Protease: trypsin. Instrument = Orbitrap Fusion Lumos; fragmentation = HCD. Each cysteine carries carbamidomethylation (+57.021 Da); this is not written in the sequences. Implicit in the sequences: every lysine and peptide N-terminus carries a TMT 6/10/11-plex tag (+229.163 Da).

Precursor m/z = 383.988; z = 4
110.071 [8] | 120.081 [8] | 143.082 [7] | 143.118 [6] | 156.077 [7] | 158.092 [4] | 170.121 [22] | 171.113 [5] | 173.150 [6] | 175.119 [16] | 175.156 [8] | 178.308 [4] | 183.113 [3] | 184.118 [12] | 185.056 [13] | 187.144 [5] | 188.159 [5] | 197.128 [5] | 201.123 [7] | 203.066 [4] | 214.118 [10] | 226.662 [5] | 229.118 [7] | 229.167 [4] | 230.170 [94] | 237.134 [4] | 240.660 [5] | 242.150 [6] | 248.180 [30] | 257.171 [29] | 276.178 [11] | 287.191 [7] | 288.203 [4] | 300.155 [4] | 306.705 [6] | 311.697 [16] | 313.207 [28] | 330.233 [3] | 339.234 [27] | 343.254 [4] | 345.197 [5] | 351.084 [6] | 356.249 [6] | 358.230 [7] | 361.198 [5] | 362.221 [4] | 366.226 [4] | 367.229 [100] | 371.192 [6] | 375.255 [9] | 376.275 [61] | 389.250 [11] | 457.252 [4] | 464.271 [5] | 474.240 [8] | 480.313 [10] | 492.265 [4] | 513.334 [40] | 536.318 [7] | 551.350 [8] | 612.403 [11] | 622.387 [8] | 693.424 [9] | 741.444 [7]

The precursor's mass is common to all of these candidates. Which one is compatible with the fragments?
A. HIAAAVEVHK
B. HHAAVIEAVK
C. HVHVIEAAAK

Answer: A
Matched b and y ion counts: 15 for A, 3 for B and 3 for C.

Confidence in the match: 99%
Annotated peaks:
110.071,immonium H
143.082,internal AA
143.118,internal AV-CO
171.113,internal AV
184.118,b1²⁺
201.123,internal VE-CO
214.118,internal AAA
229.118,internal VE
230.170,intact tag
237.134,internal VH
240.660,b2²⁺
242.150,internal AAV
257.171,y2²⁺
276.178,b3²⁺
300.155,internal AVE
306.705,y3²⁺
311.697,b4²⁺
339.234,a1
362.221,y4-H2O²⁺
367.229,b1
371.192,internal AAVE
376.275,y1
480.313,b2
513.334,y2
551.350,b3
612.403,y3
622.387,b4
693.424,b5
741.444,y4